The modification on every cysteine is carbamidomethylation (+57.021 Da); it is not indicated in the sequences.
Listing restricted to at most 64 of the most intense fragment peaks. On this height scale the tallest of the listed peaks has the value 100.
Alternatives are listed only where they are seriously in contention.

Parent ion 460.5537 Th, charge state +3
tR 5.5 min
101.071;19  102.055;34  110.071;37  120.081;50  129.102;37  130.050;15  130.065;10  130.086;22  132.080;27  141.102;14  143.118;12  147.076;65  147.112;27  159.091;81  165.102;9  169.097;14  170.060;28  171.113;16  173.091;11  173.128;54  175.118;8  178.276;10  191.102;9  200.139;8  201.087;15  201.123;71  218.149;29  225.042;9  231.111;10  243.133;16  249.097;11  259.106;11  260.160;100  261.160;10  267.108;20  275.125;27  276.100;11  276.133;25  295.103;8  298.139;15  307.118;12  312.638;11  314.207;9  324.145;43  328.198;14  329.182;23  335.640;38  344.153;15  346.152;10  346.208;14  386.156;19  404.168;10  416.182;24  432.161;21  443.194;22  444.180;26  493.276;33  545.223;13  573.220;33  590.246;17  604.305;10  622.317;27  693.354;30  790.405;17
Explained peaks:
| m/z | ion |
|---|---|
| 101.071 | imm Q |
| 102.055 | imm E |
| 110.071 | imm H |
| 120.081 | imm F |
| 129.102 | y1-H2O |
| 130.086 | y1-NH3 |
| 147.112 | y1 |
| 159.091 | imm W |
| 200.139 | y2-H2O |
| 201.123 | y2-NH3 |
| 218.149 | y2 |
| 298.139 | int. EPA |
| 324.145 | b2 |
| 328.198 | y3-H2O |
| 329.182 | y3-NH3 |
| 344.153 | b5^2 |
| 346.208 | y3 |
| 386.156 | int. HHE-H2O |
| 404.168 | int. HHE |
| 443.194 | b3-H2O |
| 493.276 | y4 |
| 590.246 | b4 |
| 604.305 | y5-H2O |
| 622.317 | y5 |
| 693.354 | y6 |
| 790.405 | y7 |
Shortlist:
1. WHHEPAEFQAK	99%
Elemental formula: C64H86N18O17
Theoretical neutral mass: 1378.6418 Da
Error: -1.9 ppm
Bond coverage: 8 of 10
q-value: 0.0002
Protein match: Beta-hexosaminidase subunit beta (HEXB, P07686)
Order not fixed by the main ion series: W1-H2, H3-E4

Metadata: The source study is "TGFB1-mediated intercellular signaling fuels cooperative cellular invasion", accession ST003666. Derived from Homo sapiens. Experimental condition: material: conditioned medium; strain: follower subpopulation. Digestion of the proteins employed trypsin. The instrument in this experiment was Thermo Orbitrap Fusion Lumos Tribrid; ions were fragmented by HCD.